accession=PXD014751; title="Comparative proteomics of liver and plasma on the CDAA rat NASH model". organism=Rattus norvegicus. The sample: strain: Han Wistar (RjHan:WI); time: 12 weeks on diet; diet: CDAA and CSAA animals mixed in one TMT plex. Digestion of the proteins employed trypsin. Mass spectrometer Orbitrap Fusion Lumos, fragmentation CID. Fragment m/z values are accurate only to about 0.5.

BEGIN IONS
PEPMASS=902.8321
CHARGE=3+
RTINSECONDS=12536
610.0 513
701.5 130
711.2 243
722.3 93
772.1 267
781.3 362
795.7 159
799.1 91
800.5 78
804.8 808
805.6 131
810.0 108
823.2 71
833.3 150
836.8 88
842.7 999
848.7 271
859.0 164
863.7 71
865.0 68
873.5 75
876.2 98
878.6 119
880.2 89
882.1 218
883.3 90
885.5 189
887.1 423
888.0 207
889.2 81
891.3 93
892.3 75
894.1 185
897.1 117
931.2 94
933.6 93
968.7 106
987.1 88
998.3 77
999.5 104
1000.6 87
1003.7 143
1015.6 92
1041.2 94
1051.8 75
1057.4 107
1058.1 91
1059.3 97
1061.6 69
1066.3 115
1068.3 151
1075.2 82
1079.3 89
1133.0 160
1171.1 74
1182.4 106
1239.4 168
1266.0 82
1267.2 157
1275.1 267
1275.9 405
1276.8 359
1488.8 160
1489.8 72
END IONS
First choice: [TMT6plex]-NVEEAINFINDREK[TMT6plex]PLALY (0.99)
Elemental formula: C117[13C]8H198N28[15N]2O36; Matched intensity: 48%; Bond coverage: 13 of 18; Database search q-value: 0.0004; Protein: Aldehyde dehydrogenase family 3 member A2 (Aldh3a2, P30839); Position in protein: 344-362; Species: Rattus norvegicus; Precursor neutral mass: 2705.474 Da; Cleavage: one end was not made by the enzyme
Peak annotations:
610.0: y8(2+)
701.5: b4
711.2: b14(3+)
781.3: y11(2+) or b16(3+)
804.8: b17(3+)
823.2: b12(2+)
842.7: b18(3+)
878.6: b13-18(2+)
885.5: b6
887.1: b13(2+)
897.1: precursor-18(3+)
933.6: y6
999.5: b7
1003.7: y15(2+)
1066.3: b14(2+)
1068.3: y16(2+)
1133.0: y17(2+)
1171.1: b16(2+)
1182.4: y18(2+)
1488.8: b11
1489.8: b11 M+1